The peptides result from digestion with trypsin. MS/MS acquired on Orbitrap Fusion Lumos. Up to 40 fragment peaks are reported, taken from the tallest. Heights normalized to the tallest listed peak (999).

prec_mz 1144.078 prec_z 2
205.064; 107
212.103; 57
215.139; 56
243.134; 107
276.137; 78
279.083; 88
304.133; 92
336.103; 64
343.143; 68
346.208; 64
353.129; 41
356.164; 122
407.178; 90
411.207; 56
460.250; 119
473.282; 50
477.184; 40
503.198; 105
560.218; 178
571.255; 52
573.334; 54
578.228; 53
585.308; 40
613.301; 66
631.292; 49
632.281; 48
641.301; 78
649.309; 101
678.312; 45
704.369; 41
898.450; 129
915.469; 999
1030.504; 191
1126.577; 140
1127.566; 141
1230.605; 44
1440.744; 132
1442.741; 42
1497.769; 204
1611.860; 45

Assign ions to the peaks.
346.208  y3
460.250  y4
573.334  y5
704.369  y6
915.469  y8
1030.504  y9
1230.605  y11
1440.744  y13
1497.769  y14
243.134  b2
578.228  b5
898.450  y8-NH3
356.164  b3-H2O
503.198  b4-H2O
560.218  b5-H2O
613.301  b6-CH4SO
215.139  a2
205.064  int. M(ox)G
212.103  int. PN
279.083  int. MM(ox)
304.133  int. M(ox)GV
336.103  int. MM(ox)G
343.143  int. PNM
641.301  int. PNMLNA

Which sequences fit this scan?
#1 ELMM(ox)GVLGPLSIDPNMLNAQK - fairly confident
#2 ELM(ox)MGVLGPLSIDPNMLNAQK - doubtful
Localization is not certain.

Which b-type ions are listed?
b2 and b5.

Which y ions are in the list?
y3, y4, y5, y6, y8, y9, y11, y13 and y14.

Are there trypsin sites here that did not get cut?
No site was missed.